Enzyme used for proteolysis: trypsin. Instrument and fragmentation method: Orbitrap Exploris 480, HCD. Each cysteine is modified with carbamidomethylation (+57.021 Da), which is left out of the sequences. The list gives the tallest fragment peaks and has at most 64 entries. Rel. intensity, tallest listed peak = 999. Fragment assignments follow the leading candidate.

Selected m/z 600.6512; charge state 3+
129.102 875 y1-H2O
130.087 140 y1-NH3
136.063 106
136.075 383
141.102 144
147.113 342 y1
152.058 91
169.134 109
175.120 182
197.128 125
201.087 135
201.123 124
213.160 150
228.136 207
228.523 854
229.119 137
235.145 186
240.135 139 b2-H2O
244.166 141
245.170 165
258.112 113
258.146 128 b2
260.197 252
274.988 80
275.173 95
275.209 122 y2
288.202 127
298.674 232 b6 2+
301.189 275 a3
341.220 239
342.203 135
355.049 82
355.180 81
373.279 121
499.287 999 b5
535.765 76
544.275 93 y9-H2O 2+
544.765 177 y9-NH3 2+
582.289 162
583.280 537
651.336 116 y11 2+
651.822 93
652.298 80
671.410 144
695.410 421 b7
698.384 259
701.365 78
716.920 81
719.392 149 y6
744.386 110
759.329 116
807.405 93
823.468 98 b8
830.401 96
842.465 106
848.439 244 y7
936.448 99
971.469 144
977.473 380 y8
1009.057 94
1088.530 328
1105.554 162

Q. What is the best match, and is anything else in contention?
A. KEAVAPVQEESDLEKK
Confidence in the match: firm, 99%

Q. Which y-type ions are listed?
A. y1, y2, y6, y7, y8 and y11.

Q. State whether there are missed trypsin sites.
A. Total missed: 2 (after K1 and K15).

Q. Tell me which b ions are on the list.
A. b2, b5, b6, b7 and b8.